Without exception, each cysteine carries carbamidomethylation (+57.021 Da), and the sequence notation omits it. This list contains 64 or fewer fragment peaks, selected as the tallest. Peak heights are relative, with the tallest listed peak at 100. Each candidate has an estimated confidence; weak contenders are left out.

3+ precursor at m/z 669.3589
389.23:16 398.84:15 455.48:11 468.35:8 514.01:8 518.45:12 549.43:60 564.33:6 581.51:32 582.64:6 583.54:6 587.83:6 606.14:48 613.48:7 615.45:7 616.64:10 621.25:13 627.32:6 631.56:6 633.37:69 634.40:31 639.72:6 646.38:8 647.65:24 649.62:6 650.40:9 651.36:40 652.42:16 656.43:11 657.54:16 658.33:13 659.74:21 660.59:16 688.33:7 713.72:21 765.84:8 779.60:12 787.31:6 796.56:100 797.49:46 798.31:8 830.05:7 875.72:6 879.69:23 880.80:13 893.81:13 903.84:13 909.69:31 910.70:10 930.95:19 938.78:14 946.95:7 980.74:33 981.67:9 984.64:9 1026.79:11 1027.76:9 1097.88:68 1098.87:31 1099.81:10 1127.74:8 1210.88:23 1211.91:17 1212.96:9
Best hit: ISGPLIANIFALYDENQK, 0.99
Modifications: none
Explained intensity: 70%
Bonds covered: 12 of 17
From protein: Glucan endo-1,3-beta-D-glucosidase (SELMODRAFT_234579, D8SMN1)
Residues: 282-299
Taxon: Selaginella moellendorffii
Measured neutral mass: 2005.055 Da
Matched peaks:
  389.23 y3
  398.84 y6 2+
  455.48 y7 2+
  468.35 b5
  514.01 b10 2+
  518.45 y4
  549.43 b11 2+
  564.33 y9 2+
  581.51 b6
  582.64 b6 iso1
  606.14 b12 2+
  615.45 y5-H2O
  621.25 y10 2+
  633.37 y5
  634.40 y5 iso1
  713.72 y12 2+
  796.56 y6
  797.49 y6 iso1
  879.69 b9
  880.80 b9 iso1
  903.84 y16 2+
  909.69 y7
  910.70 y7 iso1
  930.95 b17 2+
  980.74 y8
  981.67 y8 iso1
  1026.79 b10
  1097.88 b11
  1098.87 b11 iso1
  1127.74 y9
  1210.88 b12
  1211.91 b12 iso1

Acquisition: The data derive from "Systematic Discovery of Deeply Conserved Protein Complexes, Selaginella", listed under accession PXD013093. The sample under study is from Selaginella moellendorffii. Experimental condition: run type: fraction series; material: green tissue; extract: native protein extract, size exclusion chromatography; fraction: SEC fraction 30. The proteins had been digested by trypsin. Note that the instrument was Orbitrap Fusion Lumos. MS2 resolution: low (0.5 m/z tolerance).